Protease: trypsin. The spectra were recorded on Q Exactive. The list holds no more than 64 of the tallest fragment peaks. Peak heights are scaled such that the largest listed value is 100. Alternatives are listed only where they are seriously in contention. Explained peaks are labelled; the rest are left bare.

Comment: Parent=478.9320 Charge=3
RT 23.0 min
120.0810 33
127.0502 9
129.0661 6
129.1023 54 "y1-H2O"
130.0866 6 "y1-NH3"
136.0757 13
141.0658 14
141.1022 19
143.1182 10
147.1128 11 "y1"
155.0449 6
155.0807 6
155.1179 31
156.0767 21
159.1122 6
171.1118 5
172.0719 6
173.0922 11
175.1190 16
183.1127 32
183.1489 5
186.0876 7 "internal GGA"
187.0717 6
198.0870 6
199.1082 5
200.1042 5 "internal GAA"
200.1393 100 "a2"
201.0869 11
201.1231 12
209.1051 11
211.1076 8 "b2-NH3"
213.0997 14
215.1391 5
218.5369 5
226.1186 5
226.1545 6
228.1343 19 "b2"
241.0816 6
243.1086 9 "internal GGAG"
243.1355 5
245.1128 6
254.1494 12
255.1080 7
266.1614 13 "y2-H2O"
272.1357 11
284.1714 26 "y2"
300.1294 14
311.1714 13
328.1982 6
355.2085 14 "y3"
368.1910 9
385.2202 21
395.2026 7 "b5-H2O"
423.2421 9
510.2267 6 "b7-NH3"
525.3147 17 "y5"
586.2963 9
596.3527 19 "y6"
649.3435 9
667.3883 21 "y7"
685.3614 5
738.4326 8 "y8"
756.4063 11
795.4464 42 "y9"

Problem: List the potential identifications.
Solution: NIGGAGGIGAAAGLAHK
ID confidence: 0.99
Could also be: none close

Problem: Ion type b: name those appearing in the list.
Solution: b2.

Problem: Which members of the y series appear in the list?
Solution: y1, y2, y3, y5, y6, y7, y8 and y9.

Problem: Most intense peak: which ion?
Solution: The m/z 200.1393 peak is a2, meaning the first 2 residues (NI), charge 1+, minus CO.